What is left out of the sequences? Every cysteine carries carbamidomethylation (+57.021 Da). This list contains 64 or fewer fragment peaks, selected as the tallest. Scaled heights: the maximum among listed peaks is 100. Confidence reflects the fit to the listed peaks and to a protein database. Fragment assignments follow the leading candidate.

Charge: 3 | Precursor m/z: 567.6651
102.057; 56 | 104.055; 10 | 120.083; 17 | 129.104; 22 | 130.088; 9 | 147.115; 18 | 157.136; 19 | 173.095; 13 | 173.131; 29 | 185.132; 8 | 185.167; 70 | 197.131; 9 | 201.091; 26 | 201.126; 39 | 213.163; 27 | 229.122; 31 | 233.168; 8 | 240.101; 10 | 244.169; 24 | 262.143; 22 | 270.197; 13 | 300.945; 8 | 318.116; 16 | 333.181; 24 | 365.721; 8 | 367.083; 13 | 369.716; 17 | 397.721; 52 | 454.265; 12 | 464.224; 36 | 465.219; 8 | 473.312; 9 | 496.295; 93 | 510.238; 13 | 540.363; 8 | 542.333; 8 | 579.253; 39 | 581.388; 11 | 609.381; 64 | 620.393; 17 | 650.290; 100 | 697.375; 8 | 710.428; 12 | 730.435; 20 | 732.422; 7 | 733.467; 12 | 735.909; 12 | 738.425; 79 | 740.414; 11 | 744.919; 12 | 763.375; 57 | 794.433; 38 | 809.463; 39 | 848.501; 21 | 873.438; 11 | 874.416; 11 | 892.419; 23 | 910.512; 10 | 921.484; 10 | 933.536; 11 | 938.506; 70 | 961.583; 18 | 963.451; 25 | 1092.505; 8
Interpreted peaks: 147.115 [y1] | 244.169 [y2] | 473.312 [y4] | 620.393 [y5] | 733.467 [y6] | 848.501 [y7] | 961.583 [y8] | 744.919 [y13++] | 213.163 [b2] | 740.414 [b7] | 129.104 [y1-H2O] | 130.088 [y1-NH3] | 735.909 [y13-H2O++] | 185.167 [a2] | 102.057 [imm. E] | 120.083 [imm. F]
Sequences that fit: {"IVEQGNVLDIFTKPK": "high"}
PTMs: none | Theoretical neutral mass: 1699.9509 Da | Intensity explained: 23% | Backbone bonds with an ion: 8 of 14 | From protein: Methionine ABC transporter ATP-binding protein (CKN69_05625, A0A2R8A2X3) | Location: 219-233 | Organism: Carnobacterium divergens | Order not shown by the fragments: I1-V2, E3-V7, T12-K13
Looks chimeric with: RIPEIEAEIADMADK (3+, m/z 567.63): 262.143 [y2] | 270.197 [b2] | 333.181 [y3] | 464.224 [y4] | 496.295 [b4] | 579.253 [y5] | 609.381 [b5] | 650.290 [y6] | 738.425 [b6] | 763.375 [y7] | 809.463 [b7] | 892.419 [y8] | 938.506 [b8] | 1092.505 [y10]

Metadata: Experimental condition: material: bacterial cells; medium: meat simulation medium; time: exponential growth phase. Peptides were produced with trypsin as the protease. MS instrument: Q Exactive HF-X | fragmentation: HCD.